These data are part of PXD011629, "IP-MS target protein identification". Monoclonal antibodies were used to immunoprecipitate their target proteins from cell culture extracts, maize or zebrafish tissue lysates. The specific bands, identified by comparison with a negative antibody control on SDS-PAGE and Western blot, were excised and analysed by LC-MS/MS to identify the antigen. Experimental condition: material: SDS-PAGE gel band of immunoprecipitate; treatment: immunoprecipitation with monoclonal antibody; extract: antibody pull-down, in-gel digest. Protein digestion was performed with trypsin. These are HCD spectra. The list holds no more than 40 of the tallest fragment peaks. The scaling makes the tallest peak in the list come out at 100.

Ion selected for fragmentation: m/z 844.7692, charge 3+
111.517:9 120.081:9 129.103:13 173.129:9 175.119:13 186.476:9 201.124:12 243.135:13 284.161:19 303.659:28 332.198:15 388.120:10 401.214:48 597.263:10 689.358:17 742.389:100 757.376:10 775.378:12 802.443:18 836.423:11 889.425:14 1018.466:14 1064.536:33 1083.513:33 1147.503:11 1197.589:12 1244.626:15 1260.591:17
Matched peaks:
- F immonium, 120.081
- a2, 173.129
- y1, 175.119
- b2, 201.124
- internal LE, 243.135
- b3-H2O, 284.161
- y3, 401.214
- y6, 742.389
- b8-H2O, 757.376
- b8, 775.378
- y7, 889.425
- y8, 1018.466
- y9-CH4SO, 1083.513
- y9, 1147.503
- y10, 1260.591
Top candidate: LSTVASTDILATVLEEM[Oxidation]PPFPER (90%)
PTMs: oxidation on M17 | Elemental formula: C112H182N26O38S | Error: +1.1 ppm | Explained intensity: 62% | Bonds covered: 9 of 22 | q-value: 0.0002 | Taxon: Homo sapiens | Observed mass: 2531.286 Da | Order not fixed by the main ion series: L1-S2, T3-D8, I9-V13, P18-F20, P21-E22